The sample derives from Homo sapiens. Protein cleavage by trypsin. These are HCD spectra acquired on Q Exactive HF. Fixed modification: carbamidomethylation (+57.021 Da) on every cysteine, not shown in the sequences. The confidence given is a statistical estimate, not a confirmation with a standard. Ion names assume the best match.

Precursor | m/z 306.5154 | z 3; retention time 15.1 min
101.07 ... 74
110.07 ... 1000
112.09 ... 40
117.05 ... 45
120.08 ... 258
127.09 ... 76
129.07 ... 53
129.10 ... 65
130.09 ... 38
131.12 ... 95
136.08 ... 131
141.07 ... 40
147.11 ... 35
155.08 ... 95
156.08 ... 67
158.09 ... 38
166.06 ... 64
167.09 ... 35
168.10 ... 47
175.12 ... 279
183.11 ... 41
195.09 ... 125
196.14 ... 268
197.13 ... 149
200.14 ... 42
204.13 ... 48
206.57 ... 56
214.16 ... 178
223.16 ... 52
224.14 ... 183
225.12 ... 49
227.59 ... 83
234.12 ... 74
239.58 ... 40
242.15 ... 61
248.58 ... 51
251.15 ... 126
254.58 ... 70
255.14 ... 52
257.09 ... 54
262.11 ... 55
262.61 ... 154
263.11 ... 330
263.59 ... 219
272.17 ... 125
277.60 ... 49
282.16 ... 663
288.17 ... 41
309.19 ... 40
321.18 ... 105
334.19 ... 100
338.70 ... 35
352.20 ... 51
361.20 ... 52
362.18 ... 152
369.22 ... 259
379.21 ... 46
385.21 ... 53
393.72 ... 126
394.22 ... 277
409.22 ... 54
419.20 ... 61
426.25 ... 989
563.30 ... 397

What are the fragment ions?
| m/z | ion |
|---|---|
| 101.07 | immonium Q |
| 110.07 | immonium H |
| 112.09 | immonium R-NH3 |
| 127.09 | GP-CO internal |
| 155.08 | GP internal |
| 158.09 | y1-NH3+ |
| 167.09 | HG-CO internal |
| 175.12 | y1+ |
| 195.09 | HG internal |
| 214.16 | a2+ |
| 223.16 | LH-CO internal |
| 224.14 | b2-H2O+ |
| 225.12 | b2-NH3+ |
| 242.15 | b2+ |
| 251.15 | LH internal |
| 255.14 | y2-NH3+ |
| 272.17 | y2+ |
| 282.16 | y5++ |
| 338.70 | y6++ |
| 352.20 | y3-NH3+ |
| 369.22 | y3+ |
| 379.21 | QLH internal |
| 394.22 | y7-NH3++ |
| 409.22 | y4-NH3+ |
| 426.25 | y4+ |
| 563.30 | y5+ |

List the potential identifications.
IQLHGPPR
Confidence: confident
Alternatives: -

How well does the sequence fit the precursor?
Calculation gives m/z 306.5154, hence an error of +0.1 ppm.

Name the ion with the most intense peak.
The peak at m/z 110.07 is the ion immonium H, which here means the immonium ion of histidine.

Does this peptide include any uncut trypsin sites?
No.

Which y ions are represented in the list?
y1, y2, y3, y4, y5 and y6.